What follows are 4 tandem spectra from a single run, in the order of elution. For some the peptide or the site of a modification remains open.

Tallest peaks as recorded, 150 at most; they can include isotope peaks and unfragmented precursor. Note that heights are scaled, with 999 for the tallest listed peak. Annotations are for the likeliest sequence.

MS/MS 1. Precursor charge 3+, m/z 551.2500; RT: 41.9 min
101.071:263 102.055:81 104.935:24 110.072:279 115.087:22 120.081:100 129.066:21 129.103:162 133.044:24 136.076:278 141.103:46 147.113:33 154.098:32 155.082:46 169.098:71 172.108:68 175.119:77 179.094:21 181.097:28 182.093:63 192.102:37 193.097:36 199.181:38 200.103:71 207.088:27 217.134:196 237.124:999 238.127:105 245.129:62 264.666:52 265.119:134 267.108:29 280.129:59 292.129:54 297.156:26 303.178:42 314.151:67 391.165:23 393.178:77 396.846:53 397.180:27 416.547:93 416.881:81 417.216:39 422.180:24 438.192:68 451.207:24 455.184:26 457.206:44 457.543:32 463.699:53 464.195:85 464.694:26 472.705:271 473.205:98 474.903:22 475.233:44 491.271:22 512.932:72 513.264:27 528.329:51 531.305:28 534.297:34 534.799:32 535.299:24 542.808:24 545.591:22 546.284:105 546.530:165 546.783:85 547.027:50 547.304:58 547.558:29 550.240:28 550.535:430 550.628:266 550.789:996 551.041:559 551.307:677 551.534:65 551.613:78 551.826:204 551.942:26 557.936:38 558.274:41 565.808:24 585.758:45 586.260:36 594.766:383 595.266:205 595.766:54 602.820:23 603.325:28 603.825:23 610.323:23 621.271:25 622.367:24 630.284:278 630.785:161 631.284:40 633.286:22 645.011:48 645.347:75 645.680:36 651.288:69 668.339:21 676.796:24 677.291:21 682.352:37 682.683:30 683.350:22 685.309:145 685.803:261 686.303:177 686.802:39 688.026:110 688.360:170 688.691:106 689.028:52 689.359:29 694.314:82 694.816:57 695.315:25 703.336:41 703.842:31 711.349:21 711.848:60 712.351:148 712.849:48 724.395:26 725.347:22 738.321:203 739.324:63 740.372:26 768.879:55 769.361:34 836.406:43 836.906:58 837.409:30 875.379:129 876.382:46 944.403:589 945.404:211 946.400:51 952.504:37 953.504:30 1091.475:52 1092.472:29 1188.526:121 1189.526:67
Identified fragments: no ion series assigned
What it could be: no reliable match
Observed mass: 1650.728 Da

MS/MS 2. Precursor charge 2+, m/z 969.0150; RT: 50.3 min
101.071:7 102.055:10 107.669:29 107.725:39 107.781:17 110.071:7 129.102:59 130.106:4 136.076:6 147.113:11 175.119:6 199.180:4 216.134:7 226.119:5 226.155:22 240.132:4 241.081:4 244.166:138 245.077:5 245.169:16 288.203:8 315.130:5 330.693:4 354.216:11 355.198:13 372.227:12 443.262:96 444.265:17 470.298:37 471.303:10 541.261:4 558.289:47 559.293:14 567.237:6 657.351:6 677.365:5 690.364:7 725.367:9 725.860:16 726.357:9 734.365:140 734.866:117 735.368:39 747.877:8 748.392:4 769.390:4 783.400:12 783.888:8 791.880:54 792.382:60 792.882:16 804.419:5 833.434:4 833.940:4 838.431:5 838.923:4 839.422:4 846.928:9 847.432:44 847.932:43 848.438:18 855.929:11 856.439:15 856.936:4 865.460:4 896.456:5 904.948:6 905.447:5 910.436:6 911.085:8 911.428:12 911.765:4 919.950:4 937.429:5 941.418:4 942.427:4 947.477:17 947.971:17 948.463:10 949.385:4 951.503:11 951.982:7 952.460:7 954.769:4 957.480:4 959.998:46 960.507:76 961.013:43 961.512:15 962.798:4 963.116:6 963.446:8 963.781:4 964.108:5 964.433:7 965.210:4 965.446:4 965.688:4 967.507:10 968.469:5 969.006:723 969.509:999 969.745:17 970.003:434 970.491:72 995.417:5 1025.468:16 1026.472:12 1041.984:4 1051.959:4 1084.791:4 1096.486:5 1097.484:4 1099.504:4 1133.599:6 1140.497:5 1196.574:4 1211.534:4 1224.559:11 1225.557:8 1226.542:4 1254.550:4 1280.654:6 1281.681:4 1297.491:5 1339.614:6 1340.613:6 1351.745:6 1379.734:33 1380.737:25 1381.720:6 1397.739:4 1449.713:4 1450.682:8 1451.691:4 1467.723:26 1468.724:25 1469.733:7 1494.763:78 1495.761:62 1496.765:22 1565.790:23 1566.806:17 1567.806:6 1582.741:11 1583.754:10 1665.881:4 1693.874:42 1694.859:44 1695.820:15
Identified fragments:
y1 147.11
y2 244.17
y3 372.23
y4 443.26
y5 558.29
y6 657.35
y7 804.42
y12 1467.72
y12 2+ 734.37
y13 1582.74
y13 2+ 791.88
y14 2+ 855.93
b4 470.30
b9 1133.60
b10 1280.65
b11 1379.73
b11 2+ 690.36
b12 1494.76
b12 2+ 747.88
b13 1565.79
b13 2+ 783.40
b14 1693.87
b14 2+ 847.43
y1-H2O 129.10
y2-H2O 226.16
y3-H2O 354.22
y3-NH3 355.20
y5-NH3 541.26
y12-H2O 1449.71
y12-NH3 1450.68
y12-H2O 2+ 725.37
y12-NH3 2+ 725.86
y14-H2O 2+ 846.93
b14-H2O 2+ 838.43
a2 199.18
a11 1351.75
prec-H2O 2+ 960.00
prec-NH3 2+ 960.51
prec 2+ 969.01
internal QP 226.12
internal DAQ 315.13
immonium Q 101.07
immonium E 102.06
immonium Y 136.08
y1-H2O 13C 130.11
y2 13C 245.17
y4 13C 444.27
b4 13C 471.30
y5 13C 559.29
y12-NH3 2+ 13C 726.36
y12 2+ 13C 734.87
y12 2+ 13C2 735.37
y13 2+ 13C 792.38
y13 2+ 13C2 792.88
b14 2+ 13C 847.93
b14 2+ 13C2 848.44
prec-NH3 2+ 13C 961.01
prec-NH3 2+ 13C2 961.51
prec 2+ 13C 969.51
prec 2+ 13C2 970.00
b11 13C 1380.74
y12-NH3 13C 1451.69
y12 13C 1468.72
y12 13C2 1469.73
b12 13C 1495.76
b12 13C2 1496.77
b13 13C 1566.81
b13 13C2 1567.81
y13 13C 1583.75
What it could be:
#1 LLKN[+0.9840]QRESYFVDAQPK [secure]
Modifications: deamidation on N4; Mass error: +5.2 ppm; Observed mass: 1936.015 Da

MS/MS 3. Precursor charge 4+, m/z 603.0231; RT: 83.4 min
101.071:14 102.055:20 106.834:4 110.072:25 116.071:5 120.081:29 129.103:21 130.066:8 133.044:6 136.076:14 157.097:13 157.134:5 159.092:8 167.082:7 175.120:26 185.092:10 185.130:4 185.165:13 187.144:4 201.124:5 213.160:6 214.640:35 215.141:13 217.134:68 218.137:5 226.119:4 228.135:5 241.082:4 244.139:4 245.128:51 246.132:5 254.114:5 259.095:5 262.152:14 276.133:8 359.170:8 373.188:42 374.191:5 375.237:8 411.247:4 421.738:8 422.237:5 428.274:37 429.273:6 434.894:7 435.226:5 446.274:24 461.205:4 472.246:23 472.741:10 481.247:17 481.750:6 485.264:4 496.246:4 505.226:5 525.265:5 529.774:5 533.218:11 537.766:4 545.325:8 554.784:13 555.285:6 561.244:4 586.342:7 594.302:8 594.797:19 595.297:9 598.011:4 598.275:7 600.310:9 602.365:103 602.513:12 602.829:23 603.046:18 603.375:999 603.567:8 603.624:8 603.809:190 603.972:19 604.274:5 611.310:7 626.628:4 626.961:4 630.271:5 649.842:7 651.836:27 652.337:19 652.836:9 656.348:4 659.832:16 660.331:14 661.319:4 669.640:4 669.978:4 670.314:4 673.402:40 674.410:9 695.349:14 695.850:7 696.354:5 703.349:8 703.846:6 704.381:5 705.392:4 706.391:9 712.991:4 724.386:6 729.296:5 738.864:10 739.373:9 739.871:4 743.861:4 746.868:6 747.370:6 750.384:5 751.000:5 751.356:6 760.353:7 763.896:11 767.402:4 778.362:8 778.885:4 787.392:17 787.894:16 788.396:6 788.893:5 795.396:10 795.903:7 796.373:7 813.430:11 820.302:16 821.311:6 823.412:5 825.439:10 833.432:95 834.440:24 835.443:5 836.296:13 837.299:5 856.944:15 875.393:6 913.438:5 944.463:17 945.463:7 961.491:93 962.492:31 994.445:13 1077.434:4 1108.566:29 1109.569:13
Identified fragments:
y1 175.12
y3 428.27
y3 2+ 214.64
y6 2+ 421.74
y8 2+ 529.77
y10 2+ 651.84
y10 3+ 434.89
y11 2+ 695.35
y12 2+ 738.86
y13 2+ 787.39
y13 3+ 525.27
b2 244.14
b3 359.17
b4 561.24
b6 836.30
y3-NH3 411.25
y6-NH3 825.44
y9-H2O 2+ 594.30
y9-NH3 2+ 594.80
y13-NH3 2+ 778.89
internal PFTD 461.21
immonium F 120.08
immonium C(cam) 133.04
immonium W 159.09
y3 2+ 13C 215.14
y6 2+ 13C 422.24
y10 3+ 13C 435.23
y9-NH3 2+ 13C 595.30
y10 2+ 13C 652.34
y10 2+ 13C2 652.84
y11 2+ 13C 695.85
y11 2+ 13C2 696.35
y13 2+ 13C 787.89
y13 2+ 13C2 788.40
y13 2+ 13C3 788.89
b6 13C 837.30
What it could be:
#1 SRDW[+15.9949]C[+57.0215]DPSSPFTDLWDPRR [uncertain]
#2 SRDWC[+57.0215]DP[+15.9949]SSPFTDLWDPRR [outside chance]
#3 SRDWC[+57.0215]DPSSP[+15.9949]FTDLWDPRR [outside chance]
Localization is not certain.
Observed mass: 2408.063 Da

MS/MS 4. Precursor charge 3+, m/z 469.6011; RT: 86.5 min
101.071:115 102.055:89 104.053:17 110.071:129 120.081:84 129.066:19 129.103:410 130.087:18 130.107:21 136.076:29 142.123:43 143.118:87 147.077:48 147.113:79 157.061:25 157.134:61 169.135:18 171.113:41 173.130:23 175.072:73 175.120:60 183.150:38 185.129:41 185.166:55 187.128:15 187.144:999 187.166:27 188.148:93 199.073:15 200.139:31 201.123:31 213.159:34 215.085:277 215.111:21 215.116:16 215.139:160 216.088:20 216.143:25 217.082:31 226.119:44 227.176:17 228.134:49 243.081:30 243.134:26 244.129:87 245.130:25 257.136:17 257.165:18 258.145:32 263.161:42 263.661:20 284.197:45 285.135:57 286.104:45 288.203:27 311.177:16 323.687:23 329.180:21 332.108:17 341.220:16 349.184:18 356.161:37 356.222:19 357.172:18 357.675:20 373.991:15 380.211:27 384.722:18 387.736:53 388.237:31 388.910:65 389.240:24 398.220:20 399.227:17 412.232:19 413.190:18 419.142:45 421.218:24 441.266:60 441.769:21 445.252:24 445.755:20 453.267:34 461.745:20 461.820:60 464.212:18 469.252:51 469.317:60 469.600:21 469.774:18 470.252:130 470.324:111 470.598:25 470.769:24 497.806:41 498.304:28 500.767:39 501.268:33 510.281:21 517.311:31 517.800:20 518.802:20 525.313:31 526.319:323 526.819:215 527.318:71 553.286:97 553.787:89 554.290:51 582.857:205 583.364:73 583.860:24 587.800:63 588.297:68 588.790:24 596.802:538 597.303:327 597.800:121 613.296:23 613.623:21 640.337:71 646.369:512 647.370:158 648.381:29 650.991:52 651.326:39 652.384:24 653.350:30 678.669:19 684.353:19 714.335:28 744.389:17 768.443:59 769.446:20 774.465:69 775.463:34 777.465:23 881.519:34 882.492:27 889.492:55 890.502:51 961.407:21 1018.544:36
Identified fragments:
y1 147.11
y3 412.23
y4 525.31
y4 2+ 263.16
y5 640.34
y6 768.44
y6 2+ 384.72
y7 881.52
y7 2+ 441.27
y8 2+ 497.81
y9 2+ 526.32
y10 2+ 582.86
y10 3+ 388.91
b2 243.08
b3 356.16
b4 413.19
b8 882.49
y1-H2O 129.10
y1-NH3 130.09
y2-NH3 258.15
y9-H2O 2+ 517.31
y9-NH3 2+ 517.80
a2 215.09
prec 3+ 469.60
internal LGL 284.20
immonium Q 101.07
immonium H 110.07
y1-H2O 13C 130.11
y4 2+ 13C 263.66
y7 2+ 13C 441.77
y8 2+ 13C 498.30
y9 2+ 13C 526.82
y9 2+ 13C2 527.32
y10 2+ 13C 583.36
y6 13C 769.45
What it could be:
#1 C[+39.9949]VLGLLKDLHQK [favoured]
Observed mass: 1405.781 Da

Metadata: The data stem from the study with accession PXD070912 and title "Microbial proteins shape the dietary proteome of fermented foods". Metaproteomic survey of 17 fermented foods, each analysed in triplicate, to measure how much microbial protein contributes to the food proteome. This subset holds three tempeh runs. Experimental condition: material: tempeh; extract: SDS lysate, S-Trap tryptic peptides. The digest was prepared with trypsin. These are HCD spectra acquired on Orbitrap Exploris 480.